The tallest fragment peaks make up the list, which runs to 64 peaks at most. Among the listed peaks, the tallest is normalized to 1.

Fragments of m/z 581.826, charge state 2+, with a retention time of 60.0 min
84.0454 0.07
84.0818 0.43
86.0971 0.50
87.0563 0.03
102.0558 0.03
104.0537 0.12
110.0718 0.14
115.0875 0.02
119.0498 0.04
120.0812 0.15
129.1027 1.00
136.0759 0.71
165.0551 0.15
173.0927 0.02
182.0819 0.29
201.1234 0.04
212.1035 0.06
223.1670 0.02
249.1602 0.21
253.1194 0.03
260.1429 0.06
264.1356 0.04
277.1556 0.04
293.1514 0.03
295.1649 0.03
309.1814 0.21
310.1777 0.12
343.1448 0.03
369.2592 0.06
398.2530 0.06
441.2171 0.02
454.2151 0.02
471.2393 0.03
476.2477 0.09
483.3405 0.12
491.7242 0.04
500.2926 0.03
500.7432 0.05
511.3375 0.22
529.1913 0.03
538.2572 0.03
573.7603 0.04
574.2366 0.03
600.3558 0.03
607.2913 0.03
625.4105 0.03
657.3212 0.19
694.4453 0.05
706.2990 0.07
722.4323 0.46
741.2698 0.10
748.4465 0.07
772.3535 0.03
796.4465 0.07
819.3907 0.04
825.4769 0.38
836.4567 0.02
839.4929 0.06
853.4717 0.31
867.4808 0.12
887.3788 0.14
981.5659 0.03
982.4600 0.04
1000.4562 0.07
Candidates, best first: {"RLQLPNMKY": "99%"}
Modifications: none
Elemental formula: C52H87N15O13S
Theoretical neutral mass: 1161.6328 Da
Explained intensity: 51%
Bond coverage: 5 of 8
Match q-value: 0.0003
Peak labels:
84.0454 0.07 <imm Q-17>
84.0818 0.43 <imm K-17>
86.0971 0.50 <imm L/I>
87.0563 0.03 <imm N>
102.0558 0.03 <?>
104.0537 0.12 <imm M>
110.0718 0.14 <?>
115.0875 0.02 <?>
119.0498 0.04 <?>
120.0812 0.15 <?>
129.1027 1.00 <?>
136.0759 0.71 <imm Y>
165.0551 0.15 <?>
173.0927 0.02 <?>
182.0819 0.29 <y1>
201.1234 0.04 <?>
212.1035 0.06 <?>
223.1670 0.02 <?>
249.1602 0.21 <?>
253.1194 0.03 <?>
260.1429 0.06 <?>
264.1356 0.04 <?>
277.1556 0.04 <?>
293.1514 0.03 <y2-17>
295.1649 0.03 <?>
309.1814 0.21 <?>
310.1777 0.12 <y2>
343.1448 0.03 <PNM internal>
369.2592 0.06 <?>
398.2530 0.06 <b3>
441.2171 0.02 <y3>
454.2151 0.02 <?>
471.2393 0.03 <PNMK internal>
476.2477 0.09 <?>
483.3405 0.12 <a4>
491.7242 0.04 <?>
500.2926 0.03 <?>
500.7432 0.05 <?>
511.3375 0.22 <b4>
529.1913 0.03 <?>
538.2572 0.03 <?>
573.7603 0.04 <?>
574.2366 0.03 <?>
600.3558 0.03 <?>
607.2913 0.03 <?>
625.4105 0.03 <?>
657.3212 0.19 <?>
694.4453 0.05 <?>
706.2990 0.07 <?>
722.4323 0.46 <b6>
741.2698 0.10 <?>
748.4465 0.07 <?>
772.3535 0.03 <?>
796.4465 0.07 <?>
819.3907 0.04 <?>
825.4769 0.38 <a7>
836.4567 0.02 <b7-17>
839.4929 0.06 <?>
853.4717 0.31 <b7>
867.4808 0.12 <?>
887.3788 0.14 <?>
981.5659 0.03 <b8>
982.4600 0.04 <?>
1000.4562 0.07 <?>

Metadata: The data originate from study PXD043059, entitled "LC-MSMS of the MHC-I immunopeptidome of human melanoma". The sample under study is from Homo sapiens. Sample details: extract: MHC class I immunoprecipitated peptides. There was no protease digestion in this experiment. The experiment used orbitrap as its mass spectrometer.